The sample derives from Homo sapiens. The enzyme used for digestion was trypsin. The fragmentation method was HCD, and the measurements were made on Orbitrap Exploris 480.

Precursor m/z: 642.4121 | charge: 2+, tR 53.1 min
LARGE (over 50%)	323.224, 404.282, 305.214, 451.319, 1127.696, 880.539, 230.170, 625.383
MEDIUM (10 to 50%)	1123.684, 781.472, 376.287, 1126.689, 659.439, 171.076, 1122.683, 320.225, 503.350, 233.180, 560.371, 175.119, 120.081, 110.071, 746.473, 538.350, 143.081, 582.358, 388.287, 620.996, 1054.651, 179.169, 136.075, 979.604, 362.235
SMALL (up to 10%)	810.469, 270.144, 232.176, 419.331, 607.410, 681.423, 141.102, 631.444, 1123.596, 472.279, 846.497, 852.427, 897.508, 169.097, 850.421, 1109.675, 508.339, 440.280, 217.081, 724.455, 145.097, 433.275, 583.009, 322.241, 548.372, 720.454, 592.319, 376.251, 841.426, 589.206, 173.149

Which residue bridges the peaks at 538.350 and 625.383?
The separation is 87.033, consistent with serine (S) at residue mass 87.032.

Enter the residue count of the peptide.
7 residues.

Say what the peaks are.
mz,ion
305.214,whole tag
376.287,a1
404.282,b1
451.319,y1
503.350,b2
538.350,y2
560.371,b3
625.383,y3
631.444,a4
659.439,b4
724.455,y4
746.473,b5
781.472,y5
880.539,y6

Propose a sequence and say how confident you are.
(tmtpro)-VVGVSSK(tmtpro) (0.99)

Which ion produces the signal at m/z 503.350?
The peak at m/z 503.350 belongs to b2, i.e. the first 2 residues (VV), charge 1+.

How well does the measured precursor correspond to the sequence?
The theoretical value, m/z 642.4126, yields a relative error of -0.7 ppm.

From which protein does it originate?
Rho GTPase-activating protein 10 (ARHGAP10, A1A4S6), residues 419 to 425.

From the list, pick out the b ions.
b1, b2, b3, b4 and b5.